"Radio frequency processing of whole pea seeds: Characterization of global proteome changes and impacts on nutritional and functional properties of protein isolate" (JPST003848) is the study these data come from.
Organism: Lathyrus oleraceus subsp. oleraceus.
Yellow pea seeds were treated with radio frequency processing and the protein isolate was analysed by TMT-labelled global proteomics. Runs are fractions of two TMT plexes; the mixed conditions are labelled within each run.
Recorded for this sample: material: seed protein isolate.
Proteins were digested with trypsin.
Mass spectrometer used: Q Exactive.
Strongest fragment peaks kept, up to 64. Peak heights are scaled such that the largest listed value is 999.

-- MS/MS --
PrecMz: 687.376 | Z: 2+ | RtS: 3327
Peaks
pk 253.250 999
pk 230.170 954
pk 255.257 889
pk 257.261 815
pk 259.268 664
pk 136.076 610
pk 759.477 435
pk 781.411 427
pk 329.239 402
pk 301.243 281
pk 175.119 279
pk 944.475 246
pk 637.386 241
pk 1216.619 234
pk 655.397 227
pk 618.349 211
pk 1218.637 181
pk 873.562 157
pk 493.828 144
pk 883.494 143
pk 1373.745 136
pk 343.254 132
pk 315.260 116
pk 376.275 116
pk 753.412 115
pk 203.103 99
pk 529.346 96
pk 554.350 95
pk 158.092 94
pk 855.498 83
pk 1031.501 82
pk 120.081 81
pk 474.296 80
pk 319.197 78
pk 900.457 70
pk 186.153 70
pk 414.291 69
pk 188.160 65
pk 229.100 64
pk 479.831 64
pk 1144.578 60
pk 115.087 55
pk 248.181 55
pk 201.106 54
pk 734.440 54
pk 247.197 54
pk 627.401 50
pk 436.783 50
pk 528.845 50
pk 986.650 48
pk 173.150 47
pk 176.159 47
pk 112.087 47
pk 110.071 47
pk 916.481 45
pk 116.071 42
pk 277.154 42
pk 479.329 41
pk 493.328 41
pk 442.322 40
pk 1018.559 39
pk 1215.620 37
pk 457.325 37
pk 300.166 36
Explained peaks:
intact tag 230.170
immonium Y 136.076
b5 781.411
y1 175.119
b6 944.475
b4 618.349
prec 1373.745
b1 343.254
a1 315.260
a5 753.412
y1-17 158.092
y9 1031.501
b2 474.296
y8 900.457
immonium R-17 112.087
a6 916.481
y3-17 300.166
Sequence: [+229.1629]-LMSGYYLAAR (99%)
Mods: a TMT 6/10/11-plex tag on the N-terminus; Formula: C60[13C]4H101N14[15N]O16S; Matched intensity: 32%; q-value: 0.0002; Species: Pisum sativum; Order not fixed by the main ion series: S3-G4, L7-A9